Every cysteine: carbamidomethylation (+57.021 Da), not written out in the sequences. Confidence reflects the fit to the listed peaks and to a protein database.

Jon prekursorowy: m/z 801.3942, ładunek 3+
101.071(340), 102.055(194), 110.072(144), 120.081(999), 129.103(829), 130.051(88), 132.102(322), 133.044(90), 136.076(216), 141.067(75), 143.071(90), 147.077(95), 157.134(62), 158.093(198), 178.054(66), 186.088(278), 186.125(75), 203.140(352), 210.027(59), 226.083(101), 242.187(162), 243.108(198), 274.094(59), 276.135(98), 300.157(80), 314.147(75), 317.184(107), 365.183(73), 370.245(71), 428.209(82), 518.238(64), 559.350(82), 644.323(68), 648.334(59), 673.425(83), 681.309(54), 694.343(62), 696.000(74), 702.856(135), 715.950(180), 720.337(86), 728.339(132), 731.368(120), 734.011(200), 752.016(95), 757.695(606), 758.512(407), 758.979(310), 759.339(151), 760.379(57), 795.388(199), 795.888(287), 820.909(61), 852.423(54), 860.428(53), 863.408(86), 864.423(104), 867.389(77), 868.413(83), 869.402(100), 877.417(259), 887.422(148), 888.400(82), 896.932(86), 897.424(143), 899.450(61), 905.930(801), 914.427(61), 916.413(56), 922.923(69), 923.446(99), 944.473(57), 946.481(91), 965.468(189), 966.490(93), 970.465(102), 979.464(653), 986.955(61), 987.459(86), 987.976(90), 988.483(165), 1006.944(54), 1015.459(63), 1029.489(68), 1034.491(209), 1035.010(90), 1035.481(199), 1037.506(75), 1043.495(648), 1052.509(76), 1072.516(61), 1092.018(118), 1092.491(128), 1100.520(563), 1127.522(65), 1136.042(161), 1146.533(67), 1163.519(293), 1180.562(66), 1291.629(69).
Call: IKQNCDQFEKLGEYGFQNAL
Est. probability: 90%
Not ruled out: n/a
Precursor mass error: +9.8 ppm
Matched intensity: 58%
Bonds covered: 17 of 19
Protein match: Albumin (ALB, P02769)
Protein positions: 411-430
Residues the ladder does not order: I1-K2, N4-C5
Fragment ions: 132.102 [y1 +L]; 203.140 [y2 +A]; 317.184 [y3 +N]; 242.187 [b2 +IK]; 370.245 [b3 +Q]; 644.323 [b5 +NC]; 759.339 [b6 +D]; 887.422 [b7 +Q]; 1034.491 [b8 +F]; 1163.519 [b9 +E]; 1291.629 [b10 +K]; 702.856 [b11^2 +L]; 731.368 [b12^2 +G]; 795.888 [b13^2 +E]; 877.417 [b14^2 +Y]; 905.930 [b15^2 +G]; 979.464 [b16^2 +F]; 1043.495 [b17^2 +Q]; 1100.520 [b18^2 +N]; 1136.042 [b19^2 +A]; 300.157 [y3-17]; 923.446 [y8-18]; 314.147 [b5-17^2]; 869.402 [b7-18]; 694.343 [b11-17^2]; 868.413 [b14-18^2]; 896.932 [b15-18^2]; 897.424 [b15-17^2]; 970.465 [b16-18^2]; 1092.018 [b18-17^2]; 1127.522 [b19-17^2]; 795.388 [precursor-18^3]; 158.093 [internal-NA-28]; 186.088 [internal-NA]; 243.108 [internal-QN]; 276.135 [internal-QF]; 101.071 [imm(Q)]; 102.055 [imm(E)]; 120.081 [imm(F)]; 133.044 [imm(C(cam))]; 136.076 [imm(Y)]

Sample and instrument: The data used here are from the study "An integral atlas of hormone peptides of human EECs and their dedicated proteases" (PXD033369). Organism(s): Homo sapiens. Conditions of this sample: genotype: wild type. The peptides went into the measurement without being digested by a protease. The experiment used Orbitrap Exploris 480 as its mass spectrometer.